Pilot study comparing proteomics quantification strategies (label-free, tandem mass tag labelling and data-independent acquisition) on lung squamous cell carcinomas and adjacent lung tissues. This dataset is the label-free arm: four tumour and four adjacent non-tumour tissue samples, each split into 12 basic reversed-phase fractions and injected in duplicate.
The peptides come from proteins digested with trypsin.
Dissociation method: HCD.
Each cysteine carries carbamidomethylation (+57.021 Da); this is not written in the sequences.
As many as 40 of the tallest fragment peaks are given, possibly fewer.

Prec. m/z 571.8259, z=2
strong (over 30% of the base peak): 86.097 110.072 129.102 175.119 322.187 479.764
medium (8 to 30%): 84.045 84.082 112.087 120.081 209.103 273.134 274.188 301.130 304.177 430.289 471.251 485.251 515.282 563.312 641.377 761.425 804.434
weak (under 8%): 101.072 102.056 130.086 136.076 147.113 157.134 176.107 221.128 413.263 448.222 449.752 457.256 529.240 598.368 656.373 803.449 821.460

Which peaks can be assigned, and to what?
175.119 (y(1) +R) | 274.188 (y(2) +V) | 430.289 (y(3) +R) | 821.460 (y(6) +YID) | 479.764 (y(7)²⁺ +H) | 515.282 (y(8)²⁺ +A) | 322.187 (b(3) +LAH) | 485.251 (b(4) +Y) | 413.263 (y(3)-NH3) | 641.377 (y(5)-NH3) | 803.449 (y(6)-H2O) | 804.434 (y(6)-NH3) | 471.251 (y(7)-NH3²⁺) | 304.177 (b(3)-H2O) | 157.134 (a(2)) | 457.256 (a(4)) | 563.312 (prec-NH3²⁺) | 209.103 (int AH) | 273.134 (int HY-CO) | 301.130 (int HY) | 529.240 (int HYID) | 86.097 (L/I immonium) | 110.072 (H immonium) | 112.087 (R-NH3 immonium) | 136.076 (Y immonium)

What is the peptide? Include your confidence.
LAHYIDRVR [very high, 99%]

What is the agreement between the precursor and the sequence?
From the calculated m/z, 571.8251, an error of +1.4 ppm follows.